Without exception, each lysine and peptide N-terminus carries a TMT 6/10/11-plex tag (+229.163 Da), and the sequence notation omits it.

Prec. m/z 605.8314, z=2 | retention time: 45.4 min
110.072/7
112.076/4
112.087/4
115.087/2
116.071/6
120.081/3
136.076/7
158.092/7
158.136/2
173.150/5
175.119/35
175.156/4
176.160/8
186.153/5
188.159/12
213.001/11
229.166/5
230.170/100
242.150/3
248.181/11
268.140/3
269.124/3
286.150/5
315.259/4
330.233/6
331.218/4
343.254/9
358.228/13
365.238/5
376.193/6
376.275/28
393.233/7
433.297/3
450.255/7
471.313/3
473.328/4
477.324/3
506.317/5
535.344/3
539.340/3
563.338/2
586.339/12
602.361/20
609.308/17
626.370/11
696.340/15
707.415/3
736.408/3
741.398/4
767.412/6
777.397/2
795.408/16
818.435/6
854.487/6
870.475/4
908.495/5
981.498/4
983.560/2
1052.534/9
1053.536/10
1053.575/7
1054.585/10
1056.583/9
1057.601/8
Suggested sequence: YTDSVLQR, probability 0.99
Elemental formula: C50[13C]4H88N13[15N]O17
Mass error: -6.1 ppm
Cleavages seen: 6 of 7
Protein match: Synemin (SYNM, A0A9L0S1K2)
Protein positions: 344-351
Protein's organism: Equus caballus
Precursor neutral mass: 1209.648 Da
Order taken from the database: T2-D3
Annotated peaks: immonium R-NH3 = 112.087; immonium Y = 136.076; y1-NH3 = 158.092; y1 = 175.119; cleaved tag = 230.170; y2-NH3 = 286.150; a1 = 365.238; b1 = 393.233; y5 = 602.361; b3 = 609.308; b4 = 696.340; a5 = 767.412; b5-H2O = 777.397; b5 = 795.408; y7 = 818.435; b6 = 908.495

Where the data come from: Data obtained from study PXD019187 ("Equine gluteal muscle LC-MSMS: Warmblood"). The specimen is from Equus caballus. Conditions of this sample: strain: Warmblood; material: gluteus medius muscle; mixed groups: myofibrillar myopathy and control horses in one TMT10 set; extract: RIPA buffer protein extract, tryptic peptides. The proteins had been digested by trypsin. Tandem mass spectra were obtained on Q Exactive HF.